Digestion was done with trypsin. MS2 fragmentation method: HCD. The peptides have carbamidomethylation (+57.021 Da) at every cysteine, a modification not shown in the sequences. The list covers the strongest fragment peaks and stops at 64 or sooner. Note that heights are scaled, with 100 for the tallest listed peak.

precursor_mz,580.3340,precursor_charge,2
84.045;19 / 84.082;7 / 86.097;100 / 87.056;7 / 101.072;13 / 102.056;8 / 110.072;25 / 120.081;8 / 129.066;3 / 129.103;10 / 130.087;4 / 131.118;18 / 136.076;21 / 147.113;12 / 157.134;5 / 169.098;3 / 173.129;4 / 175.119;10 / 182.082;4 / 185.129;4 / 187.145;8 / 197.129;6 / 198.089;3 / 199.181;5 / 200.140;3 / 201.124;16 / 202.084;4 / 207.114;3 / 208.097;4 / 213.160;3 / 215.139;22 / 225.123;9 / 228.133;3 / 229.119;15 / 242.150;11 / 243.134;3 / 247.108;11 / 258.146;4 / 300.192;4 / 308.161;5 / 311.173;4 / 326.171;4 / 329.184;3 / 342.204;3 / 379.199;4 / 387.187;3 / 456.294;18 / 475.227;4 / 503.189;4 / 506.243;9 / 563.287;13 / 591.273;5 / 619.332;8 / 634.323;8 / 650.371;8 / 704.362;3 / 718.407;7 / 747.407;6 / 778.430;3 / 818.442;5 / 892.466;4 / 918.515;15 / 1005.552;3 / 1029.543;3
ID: LQSIVLTEEK
Confidence: 0.99
Alternatives: -
Chemical formula: C51H90N12O18; Calculated mass: 1158.6496 Da; Bonds covered: 6 of 9; Residues whose order the peaks leave open: L1-Q2, T7-E9
What each peak is:
immonium E-H2O: 84.045
immonium K-NH3: 84.082
immonium L/I: 86.097
immonium Q: 101.072
immonium E: 102.056
y1-H2O: 129.103
y1-NH3: 130.087
y1: 147.113
b2-NH3: 225.123
b2: 242.150
y2-H2O: 258.146
int. SIV: 300.192
b3-H2O: 311.173
b3: 329.184
y3-H2O: 387.187
y4: 506.243
y5: 619.332
y6: 718.407
y8: 918.515
y9-NH3: 1029.543
Looks chimeric with: EITALAPSTMK (2+), giving b2 243.134, y3 379.199, y5 563.287, y6 634.323, y7 747.407, y8 818.442